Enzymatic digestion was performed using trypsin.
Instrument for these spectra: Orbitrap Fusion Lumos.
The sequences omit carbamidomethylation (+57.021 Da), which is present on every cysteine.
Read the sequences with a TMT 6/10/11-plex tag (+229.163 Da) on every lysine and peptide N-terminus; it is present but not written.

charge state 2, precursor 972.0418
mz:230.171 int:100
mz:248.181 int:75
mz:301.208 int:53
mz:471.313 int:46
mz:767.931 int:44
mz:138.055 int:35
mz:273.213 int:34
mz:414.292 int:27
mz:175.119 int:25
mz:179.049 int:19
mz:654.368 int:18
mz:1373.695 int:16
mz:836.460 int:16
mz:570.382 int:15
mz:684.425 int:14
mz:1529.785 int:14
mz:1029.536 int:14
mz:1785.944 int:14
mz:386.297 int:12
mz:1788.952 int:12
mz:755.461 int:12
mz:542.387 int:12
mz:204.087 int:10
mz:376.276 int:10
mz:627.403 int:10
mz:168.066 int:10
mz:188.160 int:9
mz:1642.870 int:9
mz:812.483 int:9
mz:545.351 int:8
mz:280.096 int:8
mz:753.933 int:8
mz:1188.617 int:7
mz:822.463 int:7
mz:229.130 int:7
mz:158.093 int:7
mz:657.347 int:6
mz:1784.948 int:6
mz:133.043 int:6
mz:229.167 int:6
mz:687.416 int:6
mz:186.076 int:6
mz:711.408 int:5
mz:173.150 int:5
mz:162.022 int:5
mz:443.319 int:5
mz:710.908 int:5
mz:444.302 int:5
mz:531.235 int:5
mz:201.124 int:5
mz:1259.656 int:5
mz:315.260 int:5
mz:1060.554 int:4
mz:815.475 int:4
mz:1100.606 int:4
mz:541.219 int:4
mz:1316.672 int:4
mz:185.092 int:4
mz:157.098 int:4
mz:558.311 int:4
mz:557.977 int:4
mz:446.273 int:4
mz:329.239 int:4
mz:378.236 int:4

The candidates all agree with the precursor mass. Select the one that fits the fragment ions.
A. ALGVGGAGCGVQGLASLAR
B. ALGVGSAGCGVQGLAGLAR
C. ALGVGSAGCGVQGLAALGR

A - ALGVGGAGCGVQGLASLAR.

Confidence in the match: 99%
Labelled peaks: 133.04: immonium C(cam) | 157.10: internal-GV | 158.09: y1-17 | 175.12: y1 | 201.12: internal-SL | 229.13: y2-17 | 230.17: tag ion | 273.21: a1 | 301.21: b1 | 386.30: a2 | 414.29: b2 | 443.32: a3 | 446.27: y4 | 471.31: b3 | 542.39: a4 | 570.38: b4 | 627.40: b5 | 684.43: b6 | 687.42: y7 | 755.46: b7 | 812.48: b8 | 815.48: y8 | 1029.54: b10 | 1188.62: y12 | 1259.66: y13 | 1316.67: y14 | 1373.70: y15 | 1529.79: y17 | 1642.87: y18